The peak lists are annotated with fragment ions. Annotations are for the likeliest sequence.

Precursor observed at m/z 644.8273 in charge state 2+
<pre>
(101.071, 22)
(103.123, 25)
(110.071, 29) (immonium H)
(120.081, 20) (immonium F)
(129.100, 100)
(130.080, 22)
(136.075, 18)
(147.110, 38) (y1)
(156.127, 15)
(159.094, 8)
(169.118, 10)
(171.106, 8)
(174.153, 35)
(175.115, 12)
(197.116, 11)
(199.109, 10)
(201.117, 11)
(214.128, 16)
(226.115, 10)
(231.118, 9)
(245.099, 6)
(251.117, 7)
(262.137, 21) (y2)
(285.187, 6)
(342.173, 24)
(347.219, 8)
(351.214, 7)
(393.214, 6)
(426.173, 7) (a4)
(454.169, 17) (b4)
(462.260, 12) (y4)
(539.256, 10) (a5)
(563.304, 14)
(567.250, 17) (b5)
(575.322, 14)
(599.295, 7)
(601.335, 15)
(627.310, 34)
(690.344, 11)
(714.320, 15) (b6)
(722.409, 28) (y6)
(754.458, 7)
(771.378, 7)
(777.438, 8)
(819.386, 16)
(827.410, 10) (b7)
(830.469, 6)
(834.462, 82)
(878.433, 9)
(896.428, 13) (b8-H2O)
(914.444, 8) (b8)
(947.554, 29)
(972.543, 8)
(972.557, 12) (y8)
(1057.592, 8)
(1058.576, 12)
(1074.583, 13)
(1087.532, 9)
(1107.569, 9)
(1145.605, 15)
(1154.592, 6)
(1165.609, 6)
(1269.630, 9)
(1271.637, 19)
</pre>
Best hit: NSDHIFLSLDK (confidence 99%)
Calculated mass: 1287.6459 Da; Precursor error: -4.6 ppm; Share of listed intensity explained: 25%; Cleavages seen: 8 of 10; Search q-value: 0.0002; Stretches of unproven order: N1-D3

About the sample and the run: Proteolytic enzyme: trypsin.